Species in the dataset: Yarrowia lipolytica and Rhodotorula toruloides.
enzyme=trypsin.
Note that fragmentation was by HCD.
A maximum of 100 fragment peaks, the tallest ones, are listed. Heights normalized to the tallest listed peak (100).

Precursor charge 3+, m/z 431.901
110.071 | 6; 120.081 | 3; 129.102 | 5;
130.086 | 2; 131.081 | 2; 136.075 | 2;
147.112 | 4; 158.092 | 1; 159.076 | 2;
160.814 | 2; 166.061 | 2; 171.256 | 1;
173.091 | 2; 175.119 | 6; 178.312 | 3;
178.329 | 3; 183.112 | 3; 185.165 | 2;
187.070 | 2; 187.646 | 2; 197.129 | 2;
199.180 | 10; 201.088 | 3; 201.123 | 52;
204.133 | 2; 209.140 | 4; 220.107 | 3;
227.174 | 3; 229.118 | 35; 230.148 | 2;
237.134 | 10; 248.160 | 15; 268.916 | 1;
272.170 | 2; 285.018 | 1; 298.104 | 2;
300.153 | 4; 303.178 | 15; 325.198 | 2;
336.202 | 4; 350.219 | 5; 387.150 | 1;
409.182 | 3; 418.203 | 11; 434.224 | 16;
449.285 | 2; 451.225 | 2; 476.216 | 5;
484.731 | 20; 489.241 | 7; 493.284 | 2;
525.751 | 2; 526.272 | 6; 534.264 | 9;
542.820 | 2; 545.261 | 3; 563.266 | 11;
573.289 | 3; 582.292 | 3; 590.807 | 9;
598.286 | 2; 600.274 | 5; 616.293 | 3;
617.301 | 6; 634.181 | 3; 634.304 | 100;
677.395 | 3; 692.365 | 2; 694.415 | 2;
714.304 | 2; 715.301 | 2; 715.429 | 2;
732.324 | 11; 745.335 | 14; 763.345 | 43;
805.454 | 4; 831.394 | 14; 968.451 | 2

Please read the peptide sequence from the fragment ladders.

Precursor record: m/z 431.901 | charge 3+ | neutral mass 1292.681 Da.

We read the y series from the C-terminus, starting from water plus a proton (19.018):
y1 175.119: +156.101 = R
y? 303.178: +128.059 = a mass that would fit Q, or A + G
y? 418.203: +115.025 = D
y? 489.241: +71.038 = A
y? 617.301: +128.060 = Q
y? 732.324: +115.023 = D
y? 831.394: +99.070 = V
y? 968.451: +137.057 = H
MH+ - last y ion: 325.24 = a gap, left open

b series, N-terminal residue first, counted from a proton (1.007):
b2 227.174: +226.167 = a gap consistent with L/I + L/I
b? 677.395: +450.221 = a gap, left open
b? 805.454: +128.059 = Q

From b 227.174, y 968.451 and the neutral mass: 99.07 = V

That gives <gap 226.167>VHVDQAD<gap 128.059>R; these steps do not settle the rest.

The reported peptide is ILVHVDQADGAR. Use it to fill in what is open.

- IL: calculated 226.168, observed 226.167
- GA: calculated 128.059, observed 128.059
Peptide mass: 1292.684 Da (calculated).

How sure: firm, 99%
Peaks accounted for: y9^2+ 484.731 | y3 303.178 | y8 831.394 | y7 732.324 | y4 418.203 | a2 199.180 | y10^2+ 534.264 | y11^2+ 590.807 | y5 489.241 | y1 175.119 | imm. H 110.071 | y6 617.301 | y6-NH3 600.274 | LVH internal 350.219 | y9-NH3^2+ 476.216 | b7 805.454 | VHV internal 336.202 | b6 677.395 | y11-NH3^2+ 582.292 | b2 227.174 | y10-NH3^2+ 525.751 | y9 968.451 | y7-NH3 715.301 | LVHV internal 449.285 | y1-NH3 158.092